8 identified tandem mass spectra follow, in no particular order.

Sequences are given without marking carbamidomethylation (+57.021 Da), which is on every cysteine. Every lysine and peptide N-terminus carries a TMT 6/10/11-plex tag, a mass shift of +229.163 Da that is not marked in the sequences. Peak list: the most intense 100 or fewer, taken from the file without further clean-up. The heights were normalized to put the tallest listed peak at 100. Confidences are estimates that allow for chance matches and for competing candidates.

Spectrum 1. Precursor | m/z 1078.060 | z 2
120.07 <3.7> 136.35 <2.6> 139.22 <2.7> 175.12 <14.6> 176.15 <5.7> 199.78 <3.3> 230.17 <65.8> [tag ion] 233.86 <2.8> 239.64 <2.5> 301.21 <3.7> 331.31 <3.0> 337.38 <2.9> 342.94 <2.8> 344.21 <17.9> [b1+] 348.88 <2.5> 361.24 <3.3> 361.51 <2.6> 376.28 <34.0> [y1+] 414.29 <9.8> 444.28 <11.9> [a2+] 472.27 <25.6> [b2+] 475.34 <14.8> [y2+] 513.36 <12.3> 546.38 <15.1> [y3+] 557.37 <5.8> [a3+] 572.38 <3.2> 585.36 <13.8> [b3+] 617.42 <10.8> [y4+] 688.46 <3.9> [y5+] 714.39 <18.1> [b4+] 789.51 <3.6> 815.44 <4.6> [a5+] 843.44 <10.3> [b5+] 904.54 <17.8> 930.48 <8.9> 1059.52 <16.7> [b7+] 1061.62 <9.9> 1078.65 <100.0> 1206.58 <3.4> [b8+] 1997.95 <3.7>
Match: NQLEESEFTCAAAVK - 0.98
Chemical formula: C87[13C]8H153N21[15N]2O31S
Bond coverage: 12 of 14
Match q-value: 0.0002
Neutral mass: 2154.105 Da

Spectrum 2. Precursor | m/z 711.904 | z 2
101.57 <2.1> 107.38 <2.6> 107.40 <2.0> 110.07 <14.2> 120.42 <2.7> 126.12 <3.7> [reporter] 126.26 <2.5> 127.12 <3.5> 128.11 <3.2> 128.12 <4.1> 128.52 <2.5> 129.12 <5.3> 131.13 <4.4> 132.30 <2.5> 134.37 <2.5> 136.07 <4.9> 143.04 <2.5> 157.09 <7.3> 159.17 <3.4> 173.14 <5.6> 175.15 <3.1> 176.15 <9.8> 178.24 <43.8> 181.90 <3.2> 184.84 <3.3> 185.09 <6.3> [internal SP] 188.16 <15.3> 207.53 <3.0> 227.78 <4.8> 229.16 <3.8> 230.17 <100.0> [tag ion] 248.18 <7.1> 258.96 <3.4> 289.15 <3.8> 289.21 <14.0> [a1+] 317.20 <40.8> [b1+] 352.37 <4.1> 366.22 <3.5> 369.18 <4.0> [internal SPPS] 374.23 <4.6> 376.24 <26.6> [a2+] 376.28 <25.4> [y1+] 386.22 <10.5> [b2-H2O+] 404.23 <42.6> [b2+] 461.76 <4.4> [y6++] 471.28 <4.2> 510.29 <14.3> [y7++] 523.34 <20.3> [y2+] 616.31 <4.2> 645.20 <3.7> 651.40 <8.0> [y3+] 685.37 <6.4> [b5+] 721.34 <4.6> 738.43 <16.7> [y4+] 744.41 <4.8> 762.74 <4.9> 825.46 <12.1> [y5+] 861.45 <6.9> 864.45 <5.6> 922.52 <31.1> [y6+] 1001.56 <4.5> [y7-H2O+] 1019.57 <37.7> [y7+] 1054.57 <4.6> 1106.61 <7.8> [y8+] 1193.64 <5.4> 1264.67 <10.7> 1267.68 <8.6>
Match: SSPPSSQFK - 0.99
Chemical formula: C58[13C]8H105N13[15N]2O19
Bond coverage: 8 of 8
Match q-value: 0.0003
Neutral mass: 1421.793 Da

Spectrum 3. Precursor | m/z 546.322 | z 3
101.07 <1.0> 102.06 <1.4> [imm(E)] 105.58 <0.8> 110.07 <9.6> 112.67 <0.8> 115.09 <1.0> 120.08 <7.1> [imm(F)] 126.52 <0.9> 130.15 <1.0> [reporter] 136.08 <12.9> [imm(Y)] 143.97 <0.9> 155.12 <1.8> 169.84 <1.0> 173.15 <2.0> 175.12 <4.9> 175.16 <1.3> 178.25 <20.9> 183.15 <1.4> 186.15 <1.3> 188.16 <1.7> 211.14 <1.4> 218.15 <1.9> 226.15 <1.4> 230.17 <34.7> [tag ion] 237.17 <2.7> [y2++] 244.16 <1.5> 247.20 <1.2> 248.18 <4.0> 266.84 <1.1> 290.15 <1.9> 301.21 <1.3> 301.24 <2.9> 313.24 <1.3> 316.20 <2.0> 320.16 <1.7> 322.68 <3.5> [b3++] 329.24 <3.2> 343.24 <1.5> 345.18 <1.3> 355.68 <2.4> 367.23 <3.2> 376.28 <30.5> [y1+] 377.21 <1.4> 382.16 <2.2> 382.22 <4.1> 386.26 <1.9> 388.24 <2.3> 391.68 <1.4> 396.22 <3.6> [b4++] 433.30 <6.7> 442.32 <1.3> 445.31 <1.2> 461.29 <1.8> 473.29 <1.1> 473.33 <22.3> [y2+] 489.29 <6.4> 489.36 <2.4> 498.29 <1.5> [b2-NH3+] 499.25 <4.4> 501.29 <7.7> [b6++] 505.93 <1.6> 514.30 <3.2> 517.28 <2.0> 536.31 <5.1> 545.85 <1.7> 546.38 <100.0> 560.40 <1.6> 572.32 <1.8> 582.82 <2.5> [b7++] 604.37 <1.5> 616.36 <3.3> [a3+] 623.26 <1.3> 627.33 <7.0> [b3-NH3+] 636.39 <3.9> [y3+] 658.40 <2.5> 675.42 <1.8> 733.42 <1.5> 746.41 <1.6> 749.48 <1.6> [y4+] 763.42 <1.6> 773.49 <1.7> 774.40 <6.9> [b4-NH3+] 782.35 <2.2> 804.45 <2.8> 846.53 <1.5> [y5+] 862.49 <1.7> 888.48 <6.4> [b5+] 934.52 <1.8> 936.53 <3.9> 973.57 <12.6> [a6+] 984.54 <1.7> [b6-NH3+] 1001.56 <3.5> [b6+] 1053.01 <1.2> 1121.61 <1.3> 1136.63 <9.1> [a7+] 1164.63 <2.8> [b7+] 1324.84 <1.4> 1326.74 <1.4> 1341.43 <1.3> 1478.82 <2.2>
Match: EREFPLYPK - 0.98
Chemical formula: C72[13C]8H123N15[15N]2O19
Bond coverage: 6 of 8
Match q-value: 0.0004
Neutral mass: 1635.944 Da

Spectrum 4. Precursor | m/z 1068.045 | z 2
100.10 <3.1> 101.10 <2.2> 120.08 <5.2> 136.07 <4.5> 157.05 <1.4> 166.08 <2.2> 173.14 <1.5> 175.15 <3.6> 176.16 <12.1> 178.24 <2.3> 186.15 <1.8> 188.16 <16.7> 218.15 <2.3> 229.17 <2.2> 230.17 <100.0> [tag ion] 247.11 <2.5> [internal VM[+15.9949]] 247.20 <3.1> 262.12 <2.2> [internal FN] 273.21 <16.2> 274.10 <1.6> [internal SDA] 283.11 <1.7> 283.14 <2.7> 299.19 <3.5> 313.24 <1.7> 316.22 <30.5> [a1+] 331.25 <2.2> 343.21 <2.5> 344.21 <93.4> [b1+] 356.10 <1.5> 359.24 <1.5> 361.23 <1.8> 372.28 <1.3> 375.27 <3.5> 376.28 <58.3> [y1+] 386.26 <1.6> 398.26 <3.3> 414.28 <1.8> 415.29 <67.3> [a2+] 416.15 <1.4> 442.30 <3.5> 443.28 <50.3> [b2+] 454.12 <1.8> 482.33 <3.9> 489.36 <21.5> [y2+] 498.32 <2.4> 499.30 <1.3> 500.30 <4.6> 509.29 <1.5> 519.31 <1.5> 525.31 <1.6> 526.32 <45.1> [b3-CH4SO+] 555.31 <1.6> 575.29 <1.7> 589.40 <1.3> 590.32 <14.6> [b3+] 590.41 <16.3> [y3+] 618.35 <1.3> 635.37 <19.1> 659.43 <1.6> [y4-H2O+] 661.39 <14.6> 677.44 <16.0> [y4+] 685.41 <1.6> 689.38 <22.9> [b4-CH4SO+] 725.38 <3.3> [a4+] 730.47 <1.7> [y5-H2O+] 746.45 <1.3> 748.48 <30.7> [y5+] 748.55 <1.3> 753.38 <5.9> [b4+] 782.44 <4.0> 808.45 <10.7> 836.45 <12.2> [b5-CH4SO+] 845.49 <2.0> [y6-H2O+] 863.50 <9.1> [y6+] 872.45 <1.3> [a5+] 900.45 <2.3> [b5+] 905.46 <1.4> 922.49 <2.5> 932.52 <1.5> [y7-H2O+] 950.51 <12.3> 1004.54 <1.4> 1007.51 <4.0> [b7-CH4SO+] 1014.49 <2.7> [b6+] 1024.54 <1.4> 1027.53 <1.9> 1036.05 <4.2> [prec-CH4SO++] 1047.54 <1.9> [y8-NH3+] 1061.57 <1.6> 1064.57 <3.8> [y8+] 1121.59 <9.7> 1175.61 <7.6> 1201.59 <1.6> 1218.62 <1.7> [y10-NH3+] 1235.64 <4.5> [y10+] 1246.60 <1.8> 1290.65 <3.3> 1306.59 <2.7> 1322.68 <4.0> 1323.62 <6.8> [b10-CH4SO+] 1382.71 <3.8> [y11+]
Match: NVM[+15.9949]YFNGNSDASTIK - 0.99
Chemical formula: C87[13C]8H149N21[15N]2O30S
Bond coverage: 13 of 14
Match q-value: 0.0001
Neutral mass: 2134.075 Da

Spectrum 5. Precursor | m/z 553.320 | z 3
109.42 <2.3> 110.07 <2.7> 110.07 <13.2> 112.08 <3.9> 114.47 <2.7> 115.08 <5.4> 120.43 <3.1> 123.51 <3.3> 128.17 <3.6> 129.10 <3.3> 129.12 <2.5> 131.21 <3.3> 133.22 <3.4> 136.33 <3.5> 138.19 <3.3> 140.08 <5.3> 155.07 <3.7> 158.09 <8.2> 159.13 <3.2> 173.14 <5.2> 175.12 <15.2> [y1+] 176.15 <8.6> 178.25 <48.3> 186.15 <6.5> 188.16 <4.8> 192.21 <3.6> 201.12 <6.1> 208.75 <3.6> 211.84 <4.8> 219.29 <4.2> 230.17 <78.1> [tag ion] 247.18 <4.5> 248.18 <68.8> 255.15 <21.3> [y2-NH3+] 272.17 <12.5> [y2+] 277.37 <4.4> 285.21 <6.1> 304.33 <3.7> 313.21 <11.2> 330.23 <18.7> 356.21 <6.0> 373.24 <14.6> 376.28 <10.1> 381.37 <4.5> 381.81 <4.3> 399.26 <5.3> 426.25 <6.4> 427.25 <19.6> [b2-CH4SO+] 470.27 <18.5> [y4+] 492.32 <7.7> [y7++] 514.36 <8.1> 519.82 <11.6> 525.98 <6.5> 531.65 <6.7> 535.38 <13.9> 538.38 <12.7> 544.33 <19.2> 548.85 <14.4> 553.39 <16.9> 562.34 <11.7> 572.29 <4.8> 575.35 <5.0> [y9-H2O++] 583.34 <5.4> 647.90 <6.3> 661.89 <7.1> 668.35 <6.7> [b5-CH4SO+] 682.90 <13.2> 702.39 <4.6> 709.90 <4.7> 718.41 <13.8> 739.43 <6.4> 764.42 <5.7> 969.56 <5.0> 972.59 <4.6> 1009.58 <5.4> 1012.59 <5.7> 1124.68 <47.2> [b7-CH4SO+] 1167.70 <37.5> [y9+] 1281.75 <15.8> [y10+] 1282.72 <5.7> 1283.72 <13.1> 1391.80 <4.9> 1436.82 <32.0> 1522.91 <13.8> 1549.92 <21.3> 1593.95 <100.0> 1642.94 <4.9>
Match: M[+15.9949]NPSGVKPTPR - 0.90
Chemical formula: C66[13C]8H126N18[15N]2O20S
Bond coverage: 6 of 10
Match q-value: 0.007
Neutral mass: 1656.938 Da

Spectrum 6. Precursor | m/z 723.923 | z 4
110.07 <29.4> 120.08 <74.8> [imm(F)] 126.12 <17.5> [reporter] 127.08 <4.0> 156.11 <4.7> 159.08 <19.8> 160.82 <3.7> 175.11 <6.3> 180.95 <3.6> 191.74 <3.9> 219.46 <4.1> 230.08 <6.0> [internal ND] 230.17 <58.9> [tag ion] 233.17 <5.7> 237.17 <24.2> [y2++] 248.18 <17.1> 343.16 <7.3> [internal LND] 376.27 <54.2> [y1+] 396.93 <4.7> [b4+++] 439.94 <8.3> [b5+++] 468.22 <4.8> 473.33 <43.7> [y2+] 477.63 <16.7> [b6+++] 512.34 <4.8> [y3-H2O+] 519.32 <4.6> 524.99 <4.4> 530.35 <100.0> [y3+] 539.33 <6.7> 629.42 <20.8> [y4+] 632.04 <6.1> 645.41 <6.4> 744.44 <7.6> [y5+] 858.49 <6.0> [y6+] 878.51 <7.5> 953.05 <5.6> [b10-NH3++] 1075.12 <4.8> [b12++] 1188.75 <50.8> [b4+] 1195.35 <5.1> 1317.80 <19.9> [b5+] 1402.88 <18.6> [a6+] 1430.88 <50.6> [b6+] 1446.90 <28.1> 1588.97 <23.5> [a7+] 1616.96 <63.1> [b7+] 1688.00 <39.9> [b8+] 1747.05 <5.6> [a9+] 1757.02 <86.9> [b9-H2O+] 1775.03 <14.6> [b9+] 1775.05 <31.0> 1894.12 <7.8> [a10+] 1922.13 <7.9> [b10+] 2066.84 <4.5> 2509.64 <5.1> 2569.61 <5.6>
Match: KKEDELWASFLNDVGPK - 0.99
Chemical formula: C122[13C]16H218N26[15N]4O36
Bond coverage: 13 of 16
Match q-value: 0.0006
Neutral mass: 2891.663 Da

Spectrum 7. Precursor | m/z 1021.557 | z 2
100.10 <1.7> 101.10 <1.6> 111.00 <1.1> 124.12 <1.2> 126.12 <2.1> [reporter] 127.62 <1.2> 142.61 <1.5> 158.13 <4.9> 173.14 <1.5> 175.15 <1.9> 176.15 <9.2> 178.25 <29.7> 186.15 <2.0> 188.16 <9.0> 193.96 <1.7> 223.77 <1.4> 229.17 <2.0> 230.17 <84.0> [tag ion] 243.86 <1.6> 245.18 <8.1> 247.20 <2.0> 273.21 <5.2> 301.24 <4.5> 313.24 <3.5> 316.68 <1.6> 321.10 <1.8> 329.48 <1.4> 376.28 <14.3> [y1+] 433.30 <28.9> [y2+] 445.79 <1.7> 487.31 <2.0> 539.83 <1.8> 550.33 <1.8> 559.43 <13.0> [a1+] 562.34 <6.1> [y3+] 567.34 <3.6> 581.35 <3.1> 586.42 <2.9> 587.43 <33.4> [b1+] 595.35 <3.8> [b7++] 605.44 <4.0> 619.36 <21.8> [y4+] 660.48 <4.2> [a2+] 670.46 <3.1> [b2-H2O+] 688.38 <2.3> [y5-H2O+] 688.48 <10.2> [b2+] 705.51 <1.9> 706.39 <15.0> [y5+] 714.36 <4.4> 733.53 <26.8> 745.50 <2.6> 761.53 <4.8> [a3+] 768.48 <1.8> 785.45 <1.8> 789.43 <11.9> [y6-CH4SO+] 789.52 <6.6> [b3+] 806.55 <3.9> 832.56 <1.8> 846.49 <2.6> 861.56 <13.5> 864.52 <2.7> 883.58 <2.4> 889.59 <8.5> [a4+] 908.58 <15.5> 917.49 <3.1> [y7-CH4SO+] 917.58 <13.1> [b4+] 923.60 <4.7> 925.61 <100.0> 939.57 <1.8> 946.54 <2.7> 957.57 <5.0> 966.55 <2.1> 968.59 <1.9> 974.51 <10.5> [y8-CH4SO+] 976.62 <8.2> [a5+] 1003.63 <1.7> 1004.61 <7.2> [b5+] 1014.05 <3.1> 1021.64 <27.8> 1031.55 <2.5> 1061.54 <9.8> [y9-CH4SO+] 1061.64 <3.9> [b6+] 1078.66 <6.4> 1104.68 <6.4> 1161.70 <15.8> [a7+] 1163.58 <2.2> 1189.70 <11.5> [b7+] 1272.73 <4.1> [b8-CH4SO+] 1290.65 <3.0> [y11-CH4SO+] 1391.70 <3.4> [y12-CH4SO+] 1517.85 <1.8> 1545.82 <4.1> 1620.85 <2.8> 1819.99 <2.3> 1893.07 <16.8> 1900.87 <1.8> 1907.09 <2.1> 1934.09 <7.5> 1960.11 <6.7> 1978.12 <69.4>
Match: KTTQSGQM[+15.9949]SGEGK - 0.99
Chemical formula: C76[13C]12H151N20[15N]3O29S
Bond coverage: 12 of 12
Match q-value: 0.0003
Neutral mass: 2041.099 Da

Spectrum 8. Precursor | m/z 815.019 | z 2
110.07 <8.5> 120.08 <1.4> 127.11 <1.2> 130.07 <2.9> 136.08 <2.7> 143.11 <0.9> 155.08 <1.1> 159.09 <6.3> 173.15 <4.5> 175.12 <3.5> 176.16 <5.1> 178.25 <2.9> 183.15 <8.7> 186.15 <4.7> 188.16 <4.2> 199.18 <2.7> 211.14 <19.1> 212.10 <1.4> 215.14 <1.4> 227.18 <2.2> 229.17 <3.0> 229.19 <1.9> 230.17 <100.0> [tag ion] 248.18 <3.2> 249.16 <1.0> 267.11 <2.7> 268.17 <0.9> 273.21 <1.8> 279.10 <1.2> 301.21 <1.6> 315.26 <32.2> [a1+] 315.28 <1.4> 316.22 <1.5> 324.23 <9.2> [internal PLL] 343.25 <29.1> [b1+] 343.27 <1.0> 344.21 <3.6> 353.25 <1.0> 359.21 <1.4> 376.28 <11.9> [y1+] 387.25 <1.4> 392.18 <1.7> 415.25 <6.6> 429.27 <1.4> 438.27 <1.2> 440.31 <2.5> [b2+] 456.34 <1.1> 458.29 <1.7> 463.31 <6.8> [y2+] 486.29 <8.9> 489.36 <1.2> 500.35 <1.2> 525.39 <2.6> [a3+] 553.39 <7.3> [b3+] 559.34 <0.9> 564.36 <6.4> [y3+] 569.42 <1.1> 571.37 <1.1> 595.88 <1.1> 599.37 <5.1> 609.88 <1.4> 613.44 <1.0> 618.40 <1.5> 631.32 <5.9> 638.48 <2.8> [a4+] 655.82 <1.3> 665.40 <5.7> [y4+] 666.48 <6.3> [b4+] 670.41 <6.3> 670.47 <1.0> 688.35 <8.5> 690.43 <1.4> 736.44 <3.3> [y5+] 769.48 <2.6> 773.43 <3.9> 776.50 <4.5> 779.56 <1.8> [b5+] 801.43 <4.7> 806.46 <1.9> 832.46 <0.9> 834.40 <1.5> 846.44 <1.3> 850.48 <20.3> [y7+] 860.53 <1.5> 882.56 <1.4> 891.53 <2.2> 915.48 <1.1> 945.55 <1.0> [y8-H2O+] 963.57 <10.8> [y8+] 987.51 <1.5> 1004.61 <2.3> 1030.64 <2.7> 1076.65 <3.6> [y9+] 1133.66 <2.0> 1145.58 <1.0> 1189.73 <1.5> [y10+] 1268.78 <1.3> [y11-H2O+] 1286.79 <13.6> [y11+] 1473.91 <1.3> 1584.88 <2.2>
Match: IPLLIGGATTSK - 0.99
Chemical formula: C69[13C]8H135N15[15N]2O20
Bond coverage: 10 of 11
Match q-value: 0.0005
Neutral mass: 1628.023 Da

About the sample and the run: Species sampled: Homo sapiens. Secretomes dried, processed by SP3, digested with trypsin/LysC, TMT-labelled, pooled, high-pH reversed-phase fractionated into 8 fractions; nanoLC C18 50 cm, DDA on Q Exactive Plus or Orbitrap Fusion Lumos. Enzyme used for proteolysis: trypsin.